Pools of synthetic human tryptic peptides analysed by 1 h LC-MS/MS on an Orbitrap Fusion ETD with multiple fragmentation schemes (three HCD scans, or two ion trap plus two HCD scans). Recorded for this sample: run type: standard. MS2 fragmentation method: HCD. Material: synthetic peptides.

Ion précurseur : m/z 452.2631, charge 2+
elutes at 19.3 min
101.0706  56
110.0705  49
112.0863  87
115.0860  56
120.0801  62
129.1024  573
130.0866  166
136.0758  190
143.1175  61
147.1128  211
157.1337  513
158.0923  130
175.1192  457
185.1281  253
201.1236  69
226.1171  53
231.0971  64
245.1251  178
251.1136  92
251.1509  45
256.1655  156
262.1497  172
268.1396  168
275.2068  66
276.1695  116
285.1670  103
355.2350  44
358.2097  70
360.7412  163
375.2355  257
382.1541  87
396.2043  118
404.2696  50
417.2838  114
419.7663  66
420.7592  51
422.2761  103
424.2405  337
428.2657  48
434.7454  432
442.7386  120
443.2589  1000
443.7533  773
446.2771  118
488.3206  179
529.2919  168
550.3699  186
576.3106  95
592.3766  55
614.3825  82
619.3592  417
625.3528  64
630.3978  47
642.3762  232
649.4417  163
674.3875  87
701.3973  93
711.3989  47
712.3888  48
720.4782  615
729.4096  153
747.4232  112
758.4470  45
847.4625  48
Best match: QRMIISR (99%)
Modified residues: none
Molecular formula: C37H70N14O10S
Matched intensity: 44%
Observed mass: 902.512 Da
Residues the ladder does not order: Q1-R2
Matched peaks:
101.0706  56 "a1"
110.0705  49 "unassigned"
112.0863  87 "imm R-NH3"
115.0860  56 "unassigned"
120.0801  62 "unassigned"
129.1024  573 "unassigned"
130.0866  166 "unassigned"
136.0758  190 "unassigned"
143.1175  61 "unassigned"
147.1128  211 "unassigned"
157.1337  513 "unassigned"
158.0923  130 "y1-NH3"
175.1192  457 "y1"
185.1281  253 "unassigned"
201.1236  69 "IS internal"
226.1171  53 "unassigned"
231.0971  64 "unassigned"
245.1251  178 "y2-NH3"
251.1136  92 "unassigned"
251.1509  45 "unassigned"
256.1655  156 "unassigned"
262.1497  172 "y2"
268.1396  168 "b2-NH3"
275.2068  66 "unassigned"
276.1695  116 "unassigned"
285.1670  103 "b2"
355.2350  44 "unassigned"
358.2097  70 "y3-NH3"
360.7412  163 "unassigned"
375.2355  257 "y3"
382.1541  87 "unassigned"
396.2043  118 "unassigned"
404.2696  50 "unassigned"
417.2838  114 "unassigned"
419.7663  66 "unassigned"
420.7592  51 "unassigned"
422.2761  103 "unassigned"
424.2405  337 "unassigned"
428.2657  48 "unassigned"
434.7454  432 "unassigned"
442.7386  120 "unassigned"
443.2589  1000 "precursor-H2O^2+"
443.7533  773 "precursor-NH3^2+"
446.2771  118 "unassigned"
488.3206  179 "y4"
529.2919  168 "b4"
550.3699  186 "unassigned"
576.3106  95 "unassigned"
592.3766  55 "unassigned"
614.3825  82 "a5"
619.3592  417 "y5"
625.3528  64 "b5-NH3"
630.3978  47 "unassigned"
642.3762  232 "b5"
649.4417  163 "unassigned"
674.3875  87 "unassigned"
701.3973  93 "unassigned"
711.3989  47 "b6-H2O"
712.3888  48 "b6-NH3"
720.4782  615 "unassigned"
729.4096  153 "b6"
747.4232  112 "unassigned"
758.4470  45 "unassigned"
847.4625  48 "unassigned"